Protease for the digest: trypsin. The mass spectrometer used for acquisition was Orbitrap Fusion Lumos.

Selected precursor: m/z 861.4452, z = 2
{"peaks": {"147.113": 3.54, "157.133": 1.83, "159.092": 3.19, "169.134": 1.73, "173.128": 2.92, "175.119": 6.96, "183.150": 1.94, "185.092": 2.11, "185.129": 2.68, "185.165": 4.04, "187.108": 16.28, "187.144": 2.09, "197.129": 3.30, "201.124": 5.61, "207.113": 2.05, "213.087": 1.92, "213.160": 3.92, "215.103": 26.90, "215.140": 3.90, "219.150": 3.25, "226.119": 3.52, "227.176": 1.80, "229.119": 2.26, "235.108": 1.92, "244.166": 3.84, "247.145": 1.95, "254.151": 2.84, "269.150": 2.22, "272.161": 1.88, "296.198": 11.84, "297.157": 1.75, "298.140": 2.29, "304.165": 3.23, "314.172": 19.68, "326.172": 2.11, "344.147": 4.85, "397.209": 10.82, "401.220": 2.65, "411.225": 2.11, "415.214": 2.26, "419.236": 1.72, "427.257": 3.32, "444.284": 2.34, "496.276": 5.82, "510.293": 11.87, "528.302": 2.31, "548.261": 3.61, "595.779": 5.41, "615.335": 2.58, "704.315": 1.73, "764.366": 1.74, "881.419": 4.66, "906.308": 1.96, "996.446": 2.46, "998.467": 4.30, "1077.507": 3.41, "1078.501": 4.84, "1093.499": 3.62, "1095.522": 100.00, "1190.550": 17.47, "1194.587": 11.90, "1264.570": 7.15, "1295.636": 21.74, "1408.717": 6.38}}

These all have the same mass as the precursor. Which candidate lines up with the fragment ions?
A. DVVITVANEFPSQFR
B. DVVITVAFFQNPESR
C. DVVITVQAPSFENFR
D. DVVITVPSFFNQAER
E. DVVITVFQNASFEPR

Result: D, DVVITVPSFFNQAER. Series b and y, matched ions: 10 for A, 10 for B, 10 for C, 13 for D and 11 for E.

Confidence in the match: very high
Interpreted peaks: 175.119 [y1], 304.165 [y2], 764.366 [y6], 998.467 [y8], 1095.522 [y9], 548.261 [y9²⁺], 1194.587 [y10], 1295.636 [y11], 1408.717 [y12], 215.103 [b2], 314.172 [b3], 427.257 [b4], 528.302 [b5], 1077.507 [y9-H2O], 1078.501 [y9-NH3], 510.293 [b5-H2O], 187.108 [a2], 169.134 [VP-CO internal], 173.128 [TV-CO internal], 185.092 [PS internal], 185.165 [VI-CO internal], 187.144 [IT-CO internal], 197.129 [VP internal], 201.124 [TV internal], 207.113 [SF-CO internal], 213.160 [VI internal], 215.140 [IT internal], 235.108 [SF internal]